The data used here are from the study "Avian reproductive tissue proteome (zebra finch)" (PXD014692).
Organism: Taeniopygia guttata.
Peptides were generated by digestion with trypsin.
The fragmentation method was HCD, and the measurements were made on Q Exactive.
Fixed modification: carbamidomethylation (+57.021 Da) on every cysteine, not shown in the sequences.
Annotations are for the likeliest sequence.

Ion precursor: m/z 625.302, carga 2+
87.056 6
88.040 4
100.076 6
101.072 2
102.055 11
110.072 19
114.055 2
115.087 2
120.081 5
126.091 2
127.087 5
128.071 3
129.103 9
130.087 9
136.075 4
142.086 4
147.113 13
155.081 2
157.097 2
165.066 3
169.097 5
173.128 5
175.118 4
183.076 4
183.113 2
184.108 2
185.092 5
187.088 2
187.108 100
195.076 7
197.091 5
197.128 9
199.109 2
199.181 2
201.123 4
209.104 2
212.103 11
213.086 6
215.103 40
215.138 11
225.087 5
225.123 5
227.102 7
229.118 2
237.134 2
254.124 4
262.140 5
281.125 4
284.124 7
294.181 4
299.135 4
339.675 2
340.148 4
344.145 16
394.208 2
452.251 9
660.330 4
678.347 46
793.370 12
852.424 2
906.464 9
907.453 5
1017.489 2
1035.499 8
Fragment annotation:
mz,ion
147.113,y1
294.181,y2
452.251,y4
678.347,y6
339.675,y6++
793.370,y7
906.464,y8
1035.499,y9
215.103,b2
344.145,b3
129.103,y1-H2O
130.087,y1-NH3
660.330,y6-H2O
1017.489,y9-H2O
197.091,b2-H2O
88.040,a1
187.108,a2
185.092,internal DP-CO
199.109,internal PE-CO
201.123,internal VE-CO
213.086,internal DP
227.102,internal PE
229.118,internal VE
284.124,internal PEG
102.055,immonium E
120.081,immonium F
Candidates:
- DVEIDPEGTFK: 0.99
Formula: C55H84N12O21 | Monoisotopic mass: 1248.5874 Da | Intensity explained: 67% | Taxon: Taeniopygia guttata | Observed mass: 1248.589 Da | Order not fixed by the main ion series: D1-V2, P6-E7, G8-T9